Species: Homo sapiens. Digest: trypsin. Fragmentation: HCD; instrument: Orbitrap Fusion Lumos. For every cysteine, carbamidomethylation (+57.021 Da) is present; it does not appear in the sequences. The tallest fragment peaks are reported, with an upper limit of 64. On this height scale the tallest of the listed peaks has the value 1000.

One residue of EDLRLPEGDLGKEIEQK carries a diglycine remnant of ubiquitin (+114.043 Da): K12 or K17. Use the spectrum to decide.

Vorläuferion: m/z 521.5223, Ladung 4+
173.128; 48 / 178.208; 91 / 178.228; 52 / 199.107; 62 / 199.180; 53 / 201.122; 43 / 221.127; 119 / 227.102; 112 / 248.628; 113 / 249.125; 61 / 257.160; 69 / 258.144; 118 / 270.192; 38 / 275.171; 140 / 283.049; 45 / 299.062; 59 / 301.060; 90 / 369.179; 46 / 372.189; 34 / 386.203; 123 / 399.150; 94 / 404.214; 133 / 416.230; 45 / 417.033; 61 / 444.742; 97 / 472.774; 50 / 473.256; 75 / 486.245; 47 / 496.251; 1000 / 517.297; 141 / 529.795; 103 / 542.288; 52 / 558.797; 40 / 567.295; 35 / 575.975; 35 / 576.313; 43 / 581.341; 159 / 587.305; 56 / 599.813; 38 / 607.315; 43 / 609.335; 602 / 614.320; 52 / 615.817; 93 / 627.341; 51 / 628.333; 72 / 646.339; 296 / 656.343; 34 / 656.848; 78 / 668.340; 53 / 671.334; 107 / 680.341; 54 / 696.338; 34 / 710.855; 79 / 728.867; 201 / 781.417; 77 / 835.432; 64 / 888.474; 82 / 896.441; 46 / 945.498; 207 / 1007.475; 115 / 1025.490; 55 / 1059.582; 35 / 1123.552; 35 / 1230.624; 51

y2 at 275.171, y4 at 517.297 and y5 at 646.339 can be matched with the modification on K12, but not with it on K17. The modification is located at K12, i.e. EDLRLPEGDLGK[GG]EIEQK.

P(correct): 99%
Peak identities: 199.11 is internal PE-CO; 227.10 is internal PE; 248.63 is b4-H2O++; 257.16 is y2-H2O; 258.14 is y2-NH3; 270.19 is internal LR; 275.17 is y2; 372.19 is internal K[GG]E; 386.20 is y3-H2O; 399.15 is internal PEGD; 404.21 is y3; 444.74 is y6++; 473.26 is y7++; 486.25 is y12+++; 496.25 is b4-H2O; 517.30 is y4; 529.80 is y8++; 575.98 is y14+++; 576.31 is y14+++ 13C; 587.31 is y9++; 609.34 is b5-H2O; 615.82 is y10++; 627.34 is b5; 628.33 is y5-H2O; 646.34 is y5; 671.33 is y11-H2O++; 680.34 is y11++; 710.86 is b12-NH3++; 728.87 is y12++; 835.43 is b7-H2O; 888.47 is y6; 896.44 is b15-NH3++; 945.50 is y7; 1007.48 is b9-H2O; 1025.49 is b9; 1230.62 is y10